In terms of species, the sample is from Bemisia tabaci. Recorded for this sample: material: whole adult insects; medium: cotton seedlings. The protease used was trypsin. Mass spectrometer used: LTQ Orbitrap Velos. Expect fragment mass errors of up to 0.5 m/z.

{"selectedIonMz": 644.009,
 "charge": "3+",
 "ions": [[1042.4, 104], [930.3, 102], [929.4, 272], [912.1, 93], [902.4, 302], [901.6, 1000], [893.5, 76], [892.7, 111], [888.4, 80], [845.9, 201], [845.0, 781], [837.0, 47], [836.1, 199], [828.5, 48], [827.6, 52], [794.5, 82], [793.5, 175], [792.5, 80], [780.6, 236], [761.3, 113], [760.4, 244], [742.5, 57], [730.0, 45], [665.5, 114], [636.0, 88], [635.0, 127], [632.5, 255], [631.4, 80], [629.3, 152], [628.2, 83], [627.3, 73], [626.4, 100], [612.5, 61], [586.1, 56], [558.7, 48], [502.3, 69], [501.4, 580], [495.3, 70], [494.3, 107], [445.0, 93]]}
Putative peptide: KIETEVNDLKEQLNEK (firm)
Modifications: none
Chemical formula: C82H140N22O31
Monoisotopic mass: 1929.0055 Da
Intensity explained: 63%
Precursor neutral mass: 1929.005 Da
What each peak is: 631.4 is y5, 760.4 is y6, 888.4 is y7, 501.4 is y8^2, 558.7 is y9^2, 665.5 is y11^2, 730.0 is y12^2, 780.6 is y13^2, 845.0 is y14^2, 901.6 is y15^2, 929.4 is b8, 1042.4 is b9, 586.1 is b10^2, 836.1 is y14-H2O^2, 892.7 is b15^2 or y15-H2O^2, 761.3 is y6 iso1, 930.3 is b8 iso1